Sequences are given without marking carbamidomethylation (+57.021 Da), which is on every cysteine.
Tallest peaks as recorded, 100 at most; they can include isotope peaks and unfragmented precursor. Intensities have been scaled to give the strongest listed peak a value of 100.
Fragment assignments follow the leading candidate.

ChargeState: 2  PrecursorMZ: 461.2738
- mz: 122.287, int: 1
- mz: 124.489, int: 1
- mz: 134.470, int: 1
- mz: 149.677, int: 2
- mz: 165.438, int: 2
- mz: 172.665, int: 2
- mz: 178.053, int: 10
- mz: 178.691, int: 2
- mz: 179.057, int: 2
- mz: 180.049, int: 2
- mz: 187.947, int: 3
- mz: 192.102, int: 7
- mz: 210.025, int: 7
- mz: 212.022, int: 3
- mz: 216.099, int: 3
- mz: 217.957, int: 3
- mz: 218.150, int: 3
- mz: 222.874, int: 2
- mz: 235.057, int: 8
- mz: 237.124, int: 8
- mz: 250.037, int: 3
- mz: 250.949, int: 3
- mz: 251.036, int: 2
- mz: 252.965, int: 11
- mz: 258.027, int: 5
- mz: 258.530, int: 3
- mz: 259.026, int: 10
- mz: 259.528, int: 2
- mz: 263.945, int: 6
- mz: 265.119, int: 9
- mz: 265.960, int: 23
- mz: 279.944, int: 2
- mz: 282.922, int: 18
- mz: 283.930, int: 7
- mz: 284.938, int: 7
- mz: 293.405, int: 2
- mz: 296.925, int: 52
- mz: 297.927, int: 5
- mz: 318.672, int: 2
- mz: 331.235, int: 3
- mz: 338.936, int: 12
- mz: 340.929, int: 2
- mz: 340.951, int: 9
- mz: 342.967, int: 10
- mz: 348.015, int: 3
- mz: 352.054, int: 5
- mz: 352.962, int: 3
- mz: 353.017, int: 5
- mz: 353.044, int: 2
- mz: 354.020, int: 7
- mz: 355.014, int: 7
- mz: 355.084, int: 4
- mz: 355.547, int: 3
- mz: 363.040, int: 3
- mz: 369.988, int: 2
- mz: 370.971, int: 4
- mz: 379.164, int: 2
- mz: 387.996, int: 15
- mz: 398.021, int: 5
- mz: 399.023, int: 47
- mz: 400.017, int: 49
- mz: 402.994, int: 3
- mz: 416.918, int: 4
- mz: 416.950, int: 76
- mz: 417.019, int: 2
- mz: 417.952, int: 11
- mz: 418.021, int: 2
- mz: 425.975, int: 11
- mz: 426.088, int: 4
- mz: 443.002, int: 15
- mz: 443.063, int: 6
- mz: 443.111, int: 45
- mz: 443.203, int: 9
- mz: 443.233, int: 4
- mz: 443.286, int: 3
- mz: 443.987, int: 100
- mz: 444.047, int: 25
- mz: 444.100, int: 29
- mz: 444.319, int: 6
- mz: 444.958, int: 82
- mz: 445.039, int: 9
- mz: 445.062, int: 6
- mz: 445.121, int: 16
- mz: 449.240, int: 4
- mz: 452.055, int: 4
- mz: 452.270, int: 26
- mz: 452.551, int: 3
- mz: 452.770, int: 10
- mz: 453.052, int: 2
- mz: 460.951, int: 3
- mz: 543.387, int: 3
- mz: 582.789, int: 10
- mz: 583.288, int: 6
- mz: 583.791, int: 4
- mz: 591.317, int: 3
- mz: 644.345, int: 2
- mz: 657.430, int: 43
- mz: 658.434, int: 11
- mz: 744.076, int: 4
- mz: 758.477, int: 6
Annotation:
y6	657.430
parent-H2O^2	452.270
y6+i	658.434
parent-H2O^2+i	452.770
b2	265.119
a2	237.124
y4	444.319
y7	758.477
y5	543.387
y2	218.150
b5	591.317
y3	331.235
b3	379.164
Possible identities:
- YTNVLIAK - 70%
Precursor neutral mass: 920.533 Da

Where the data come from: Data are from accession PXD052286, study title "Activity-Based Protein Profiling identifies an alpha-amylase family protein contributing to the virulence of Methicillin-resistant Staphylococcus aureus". Organism of origin: Staphylococcus aureus. Sample details: strain: USA300 JE2; material: cells; medium: tryptic soy agar with 100 mM MgCl2; time: 24 h growth; extract: streptavidin enrichment of probe-labelled proteins. Protease for the digest: trypsin. The spectra come from LTQ Orbitrap, and fragmentation was by CID.